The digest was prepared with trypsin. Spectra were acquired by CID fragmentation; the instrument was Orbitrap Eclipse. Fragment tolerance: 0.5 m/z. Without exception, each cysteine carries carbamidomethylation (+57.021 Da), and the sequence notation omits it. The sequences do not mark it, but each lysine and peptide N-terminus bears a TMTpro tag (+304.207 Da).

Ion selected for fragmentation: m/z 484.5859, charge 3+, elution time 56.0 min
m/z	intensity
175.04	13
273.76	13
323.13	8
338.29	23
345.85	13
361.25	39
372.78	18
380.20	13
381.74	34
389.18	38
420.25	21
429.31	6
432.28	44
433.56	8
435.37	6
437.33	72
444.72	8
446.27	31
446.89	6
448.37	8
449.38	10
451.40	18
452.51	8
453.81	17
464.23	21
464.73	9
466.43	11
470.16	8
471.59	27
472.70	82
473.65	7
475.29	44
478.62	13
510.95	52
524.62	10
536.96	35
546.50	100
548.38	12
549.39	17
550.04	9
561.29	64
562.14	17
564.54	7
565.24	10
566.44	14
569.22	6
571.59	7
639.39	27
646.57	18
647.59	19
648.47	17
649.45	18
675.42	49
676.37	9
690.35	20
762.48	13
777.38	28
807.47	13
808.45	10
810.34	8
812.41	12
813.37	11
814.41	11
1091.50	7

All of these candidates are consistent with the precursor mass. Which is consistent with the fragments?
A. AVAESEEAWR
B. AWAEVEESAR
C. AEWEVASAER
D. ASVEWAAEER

Answer A: AVAESEEAWR.

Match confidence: 0.99
Matched peaks:
175.04	y1
345.85	y5²⁺
361.25	y2
372.78	b5-H2O²⁺
380.20	y6-H2O²⁺
381.74	b5²⁺
389.18	y6²⁺
432.28	y3
437.33	b6-H2O²⁺
444.72	y7-H2O²⁺
446.27	b6²⁺
453.81	y7²⁺
475.29	b2
478.62	prec-H2O³⁺
510.95	b7²⁺
546.50	b8²⁺
561.29	y4
562.14	y4 13C
639.39	b9²⁺
675.42	b4
676.37	b4 13C
690.35	y5
762.48	b5
777.38	y6
1091.50	b8